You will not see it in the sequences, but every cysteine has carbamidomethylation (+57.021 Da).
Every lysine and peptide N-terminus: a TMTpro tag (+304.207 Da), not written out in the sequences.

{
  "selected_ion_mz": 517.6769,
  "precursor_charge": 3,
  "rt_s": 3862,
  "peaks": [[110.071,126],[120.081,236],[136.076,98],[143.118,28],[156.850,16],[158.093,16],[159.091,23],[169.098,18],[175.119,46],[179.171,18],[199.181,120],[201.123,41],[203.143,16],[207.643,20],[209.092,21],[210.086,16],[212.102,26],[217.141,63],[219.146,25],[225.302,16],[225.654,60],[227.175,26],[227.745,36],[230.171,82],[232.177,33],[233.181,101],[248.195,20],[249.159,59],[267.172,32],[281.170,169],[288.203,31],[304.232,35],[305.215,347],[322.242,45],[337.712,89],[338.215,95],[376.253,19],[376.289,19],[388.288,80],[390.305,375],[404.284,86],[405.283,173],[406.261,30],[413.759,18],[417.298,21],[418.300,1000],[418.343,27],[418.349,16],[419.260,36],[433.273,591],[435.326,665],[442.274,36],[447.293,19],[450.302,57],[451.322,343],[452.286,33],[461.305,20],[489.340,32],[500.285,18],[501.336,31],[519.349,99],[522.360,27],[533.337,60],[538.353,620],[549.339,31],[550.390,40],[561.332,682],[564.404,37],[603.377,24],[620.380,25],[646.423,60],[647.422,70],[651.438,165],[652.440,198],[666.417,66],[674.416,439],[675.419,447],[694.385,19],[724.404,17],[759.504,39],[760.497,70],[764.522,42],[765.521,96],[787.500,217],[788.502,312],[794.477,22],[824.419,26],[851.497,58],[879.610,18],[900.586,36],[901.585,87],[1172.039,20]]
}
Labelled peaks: cleaved tag (305.215); b1 (433.273); y1 (451.322); a2 (533.337); y2 (538.353); b2 (561.332); a3 (646.423); y3 (651.438); b3 (674.416); a4 (759.504); y4 (764.522); b4 (787.500); b5 (900.586)
Proposed sequence: QQLLLISK (99%)
Mods: only the fixed ones
Theoretical neutral mass: 1550.0053 Da
Precursor mass error: +2.3 ppm
Matched intensity: 36%
Precursor neutral mass: 1550.009 Da

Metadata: Sampled organism(s): Homo sapiens. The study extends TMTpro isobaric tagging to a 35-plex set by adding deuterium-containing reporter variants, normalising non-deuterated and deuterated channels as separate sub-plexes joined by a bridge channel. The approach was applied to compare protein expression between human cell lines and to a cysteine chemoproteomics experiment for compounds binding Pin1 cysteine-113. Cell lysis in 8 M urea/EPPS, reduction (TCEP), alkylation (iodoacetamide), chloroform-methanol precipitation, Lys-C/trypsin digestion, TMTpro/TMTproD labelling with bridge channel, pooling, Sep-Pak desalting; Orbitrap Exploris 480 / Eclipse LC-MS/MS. Sample conditions: material: cells. Enzyme used for proteolysis: trypsin. Fragmentation was carried out by HCD.